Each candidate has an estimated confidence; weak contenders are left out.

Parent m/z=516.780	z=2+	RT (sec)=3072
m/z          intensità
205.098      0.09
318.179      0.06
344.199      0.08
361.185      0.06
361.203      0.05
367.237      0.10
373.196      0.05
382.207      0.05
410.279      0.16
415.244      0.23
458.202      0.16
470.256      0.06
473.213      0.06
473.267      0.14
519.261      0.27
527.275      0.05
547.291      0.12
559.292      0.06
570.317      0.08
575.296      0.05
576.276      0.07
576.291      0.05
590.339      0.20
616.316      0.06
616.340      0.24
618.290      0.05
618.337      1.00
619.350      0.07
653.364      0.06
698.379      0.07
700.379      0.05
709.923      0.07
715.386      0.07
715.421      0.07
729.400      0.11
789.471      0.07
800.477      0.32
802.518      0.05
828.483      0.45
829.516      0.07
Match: GFLSGPIE(cam)R
Match confidence: 0.40
Observed mass: 1031.545 Da
Interpreted peaks: b2 at 205.098, b3 at 318.179, y2 at 361.185, b6 at 559.292, y6 at 715.386

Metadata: The sample under study is from Arabidopsis thaliana. Proteins were digested with trypsin. Peptides were fragmented with CID and the spectra were recorded on timsTOF Pro.